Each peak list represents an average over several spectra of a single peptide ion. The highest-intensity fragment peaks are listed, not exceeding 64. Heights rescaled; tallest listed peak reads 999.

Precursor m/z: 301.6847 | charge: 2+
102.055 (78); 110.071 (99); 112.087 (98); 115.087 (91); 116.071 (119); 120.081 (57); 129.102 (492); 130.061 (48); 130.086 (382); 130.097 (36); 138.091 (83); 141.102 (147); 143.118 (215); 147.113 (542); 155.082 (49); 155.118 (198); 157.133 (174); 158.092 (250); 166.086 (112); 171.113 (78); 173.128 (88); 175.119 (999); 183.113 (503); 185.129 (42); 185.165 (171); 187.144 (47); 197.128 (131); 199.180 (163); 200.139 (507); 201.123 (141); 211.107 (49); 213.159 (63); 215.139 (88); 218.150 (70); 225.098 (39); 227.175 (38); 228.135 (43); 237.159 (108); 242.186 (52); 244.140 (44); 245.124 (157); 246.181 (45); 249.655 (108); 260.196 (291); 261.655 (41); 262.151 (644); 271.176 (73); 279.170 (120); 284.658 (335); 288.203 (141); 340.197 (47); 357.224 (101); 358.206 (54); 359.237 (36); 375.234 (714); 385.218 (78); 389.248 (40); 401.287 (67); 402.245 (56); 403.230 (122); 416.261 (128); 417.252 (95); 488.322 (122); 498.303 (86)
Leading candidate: KAGGAAK
Confidence: fairly high, 95%
Modifications: none
Chemical formula: C25H47N9O8
Intensity explained: 29%
Bond coverage: 3 of 6
Residues whose order the peaks leave open: K1-A2, G3-A5
Fragment assignments:
mz,ion
129.102,y1-H2O
130.086,y1-NH3
147.113,y1
183.113,b2-NH3
200.139,b2
201.123,y2-NH3
218.150,y2
271.176,y3-H2O
357.224,a5
385.218,b5
403.230,y5

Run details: Species sampled: Escherichia coli. For these spectra the fragmentation method was HCD.